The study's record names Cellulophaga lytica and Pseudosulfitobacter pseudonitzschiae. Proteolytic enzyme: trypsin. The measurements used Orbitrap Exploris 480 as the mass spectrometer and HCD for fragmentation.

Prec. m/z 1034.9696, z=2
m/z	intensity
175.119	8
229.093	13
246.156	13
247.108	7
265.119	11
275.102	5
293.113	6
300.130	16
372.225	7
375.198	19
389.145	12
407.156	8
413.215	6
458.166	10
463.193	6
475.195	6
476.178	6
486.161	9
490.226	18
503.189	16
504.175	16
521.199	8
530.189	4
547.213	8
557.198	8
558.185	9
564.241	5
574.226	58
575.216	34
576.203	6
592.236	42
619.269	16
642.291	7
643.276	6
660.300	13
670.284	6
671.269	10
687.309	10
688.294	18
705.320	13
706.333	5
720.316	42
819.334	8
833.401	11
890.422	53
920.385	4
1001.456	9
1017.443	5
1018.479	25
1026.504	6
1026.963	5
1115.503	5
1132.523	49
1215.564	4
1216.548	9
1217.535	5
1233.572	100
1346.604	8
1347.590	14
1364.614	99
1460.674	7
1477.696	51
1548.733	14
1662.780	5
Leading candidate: EYNNALMTNQGLTEDEAR (99%)
Mods: none
Precursor mass error: +3.8 ppm
Intensity explained: 83%
Bond coverage: 16 of 17
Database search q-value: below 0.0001
Protein match: Cytochrome c class I (Celly_1057, F0RET1)
Residues: 134-151
Taxon: Cellulophaga lytica
Precursor neutral mass: 2067.925 Da
Order not shown by the fragments: E1-Y2
What each peak is: [(175.119, "y1"), (246.156, "y2"), (375.198, "y3"), (490.226, "y4"), (619.269, "y5"), (720.316, "y6"), (833.401, "y7"), (890.422, "y8"), (1018.479, "y9"), (1132.523, "y10"), (1233.572, "y11"), (1364.614, "y12"), (1477.696, "y13"), (1548.733, "y14"), (1662.780, "y15"), (293.113, "b2"), (407.156, "b3"), (521.199, "b4"), (592.236, "b5"), (705.320, "b6"), (1001.456, "y9-NH3"), (1115.503, "y10-NH3"), (1215.564, "y11-H2O"), (1216.548, "y11-NH3"), (1346.604, "y12-H2O"), (1347.590, "y12-NH3"), (1460.674, "y13-NH3"), (275.102, "b2-H2O"), (389.145, "b3-H2O"), (503.189, "b4-H2O"), (504.175, "b4-NH3"), (574.226, "b5-H2O"), (687.309, "b6-H2O"), (688.294, "b6-NH3"), (819.334, "b7-NH3"), (920.385, "b8-NH3"), (265.119, "a2"), (564.241, "a5"), (229.093, "int(NN)"), (300.130, "int(NNA)"), (413.215, "int(NNAL)"), (463.193, "int(YNNA)"), (475.195, "int(MTNQ)")]